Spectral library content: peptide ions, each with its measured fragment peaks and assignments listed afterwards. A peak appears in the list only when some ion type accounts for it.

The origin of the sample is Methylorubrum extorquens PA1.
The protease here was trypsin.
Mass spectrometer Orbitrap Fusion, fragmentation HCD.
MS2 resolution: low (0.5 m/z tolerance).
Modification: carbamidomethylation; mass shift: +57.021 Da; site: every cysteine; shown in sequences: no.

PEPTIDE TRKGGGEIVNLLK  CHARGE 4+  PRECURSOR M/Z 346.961
147.1 (35) y1
343.7 (48) b7++
373.3 (21) y3
386.5 (100) b3
400.5 (31) b8++
487.4 (18) y4
686.6 (34) b7
Assignment confidence: 0.99

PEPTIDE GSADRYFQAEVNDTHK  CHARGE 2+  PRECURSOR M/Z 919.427
136.1 (4) immonium Y
147.1 (8) y1
266.1 (7) y2-H2O
284.2 (8) y2
367.4 (5) y3-H2O
385.3 (20) y3
614.5 (5) y5
632.6 (8) b6-H2O
713.6 (7) y6
754.5 (19) y12++
846.5 (23) b15++
890.9 (4) y15++
897.5 (6) a8
910.7 (100) p-H2O++
996.5 (4) b9
1224.7 (9) b11
1453.8 (25) b13
1454.9 (4) b13 isotope
1536.8 (4) b14-H2O
1554.7 (9) b14
Assignment confidence: 0.99

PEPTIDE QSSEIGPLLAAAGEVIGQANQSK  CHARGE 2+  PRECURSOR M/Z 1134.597
414.3 (39) b4-H2O
432.3 (38) b4
458.3 (20) y4-H2O
476.2 (27) y4
527.4 (30) b5-H2O
547.6 (29) y5
585.4 (29) b6-NH3
602.4 (49) b6
732.5 (32) y7
795.5 (21) b8-NH3
845.6 (54) y8
925.6 (19) b9
978.7 (31) b10-H2O
996.6 (25) b10
1050.7 (24) b11-NH3
1067.7 (20) b11
1126.0 (100) p-H2O++
1130.7 (81) y11
1195.9 (27) b13
1201.8 (46) y12
1202.7 (20) y12 isotope
1272.8 (36) y13
1343.8 (68) y14
1667.1 (31) y17
Assignment confidence: 0.99

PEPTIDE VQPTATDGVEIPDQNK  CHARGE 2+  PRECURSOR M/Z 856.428
200.2 (6) a2
211.1 (13) b2-NH3
228.2 (37) b2
371.4 (8) y3-H2O
389.1 (9) y3
479.4 (4) b5-H2O
486.5 (12) y4-H2O
497.5 (6) b5
584.4 (4) y5-NH3
601.5 (59) y5
602.4 (7) y5 isotope
714.4 (19) y6
734.1 (25) y14-H2O++
743.1 (100) y14++
843.7 (10) y7
999.7 (10) y9
1000.8 (5) y9 isotope
1215.8 (9) y11
1286.8 (4) y12
1484.8 (10) y14
Assignment confidence: 0.99

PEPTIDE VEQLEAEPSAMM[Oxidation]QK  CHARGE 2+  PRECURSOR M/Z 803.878
201.2 (19) a2
229.2 (19) b2
357.2 (81) b3
422.3 (8) y3
470.3 (24) b4
553.5 (18) y4
571.4 (18) a5
581.3 (9) b5-H2O
599.4 (11) b5
670.5 (22) b6
671.6 (8) b6 isotope
711.6 (25) y6
808.5 (100) y7
809.5 (21) y7 isotope
937.5 (30) y8
1008.5 (22) y9
1119.5 (14) y10-H2O
1137.6 (38) y10
Assignment confidence: 0.85
Could also be: VEQLEAEPSAM[Oxidation]MQK - 0.15

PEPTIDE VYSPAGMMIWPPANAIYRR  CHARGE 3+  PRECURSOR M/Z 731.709
136.0 (43) immonium Y
159.1 (9) immonium W
235.1 (58) a2
263.1 (49) b2
529.3 (30) y9++
615.6 (77) y16+++
622.5 (9) y10++
678.9 (7) y11++
744.6 (43) y12++
810.2 (36) y13++
838.8 (100) y14++
874.0 (45) y15++
922.8 (100) y16++
942.6 (7) y8-H2O
966.1 (84) y17++
1047.7 (11) y18++
Assignment confidence: 0.99